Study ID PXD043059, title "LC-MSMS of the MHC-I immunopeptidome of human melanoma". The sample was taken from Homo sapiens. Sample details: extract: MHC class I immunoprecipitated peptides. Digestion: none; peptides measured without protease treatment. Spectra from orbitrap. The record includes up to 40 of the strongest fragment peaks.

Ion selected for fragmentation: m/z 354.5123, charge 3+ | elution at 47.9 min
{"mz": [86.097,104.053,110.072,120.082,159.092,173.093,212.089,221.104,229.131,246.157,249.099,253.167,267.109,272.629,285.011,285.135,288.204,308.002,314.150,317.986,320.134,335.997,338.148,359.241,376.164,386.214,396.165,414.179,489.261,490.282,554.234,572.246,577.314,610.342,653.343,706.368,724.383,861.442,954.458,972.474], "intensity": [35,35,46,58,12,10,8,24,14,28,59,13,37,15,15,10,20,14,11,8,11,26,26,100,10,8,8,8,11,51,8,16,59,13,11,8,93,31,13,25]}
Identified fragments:
L/I immonium 86.097
M immonium 104.053
H immonium 110.072
F immonium 120.082
a2 173.093
y2-17 229.131
y2 246.157
internal EH-18 249.099
internal EH 267.109
internal HF 285.135
b3-18 320.134
b3 338.148
y3 359.241
internal EHF-18 396.165
internal EHF 414.179
y4 490.282
b5-18 554.234
b5 572.246
y5 577.314
y6-18 706.368
y6 724.383
y7 861.442
b8-18 954.458
b8 972.474
Proposed peptides:
#1 AEHFSMIRA (0.99)
Modified residues: none
Chemical formula: C46H72N14O13S
Monoisotopic mass: 1060.5124 Da
Intensity explained: 78%
Neutral mass: 1060.515 Da
Order not shown by the fragments: A1-E2